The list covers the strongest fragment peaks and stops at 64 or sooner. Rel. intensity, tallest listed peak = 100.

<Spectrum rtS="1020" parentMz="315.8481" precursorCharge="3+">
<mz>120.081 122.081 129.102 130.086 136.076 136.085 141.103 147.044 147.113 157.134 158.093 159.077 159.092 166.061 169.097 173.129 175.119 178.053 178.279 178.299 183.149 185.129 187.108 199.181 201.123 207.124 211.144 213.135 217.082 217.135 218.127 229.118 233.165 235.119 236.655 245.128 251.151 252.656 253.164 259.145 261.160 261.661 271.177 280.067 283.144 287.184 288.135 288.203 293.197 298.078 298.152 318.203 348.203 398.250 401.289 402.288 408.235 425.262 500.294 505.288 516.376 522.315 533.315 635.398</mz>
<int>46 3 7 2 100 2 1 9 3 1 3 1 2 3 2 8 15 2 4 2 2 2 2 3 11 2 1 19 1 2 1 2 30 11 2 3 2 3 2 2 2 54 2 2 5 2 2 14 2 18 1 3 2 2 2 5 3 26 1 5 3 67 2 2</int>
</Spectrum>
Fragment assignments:
120.08 imm. F
136.08 imm. Y
158.09 y1-NH3
175.12 y1
183.15 int. LP-CO
207.12 int. PH-CO
211.14 int. LP
213.14 y3^2
233.17 int. FL-CO
235.12 int. PH
251.15 int. HL
261.16 int. FL
261.66 y4^2
271.18 y2-NH3
283.14 a2
288.20 y2
318.20 y5^2
348.20 int. LPH
408.24 y3-NH3
425.26 y3
505.29 y4-NH3
522.32 y4
635.40 y5
Proposed peptides:
1) YFLPHLR, 99%
Formula: C47H68N12O9
Bond coverage: 5 of 6
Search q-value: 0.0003
From protein: Alpha-1,3-mannosyl-glycoprotein 4-beta-N-acetylglucosaminyltransferase-like protein MGAT4D (Mgat4d, Q9D4R2)
Measured neutral mass: 944.522 Da

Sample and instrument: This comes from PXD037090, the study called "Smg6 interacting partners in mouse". Species: Mus musculus. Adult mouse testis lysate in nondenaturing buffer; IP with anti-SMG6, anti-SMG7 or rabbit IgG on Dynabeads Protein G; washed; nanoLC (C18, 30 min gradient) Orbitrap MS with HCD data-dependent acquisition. The protein sample was treated with trypsin for digestion. The measurements used LTQ Orbitrap Elite as the mass spectrometer and HCD for fragmentation.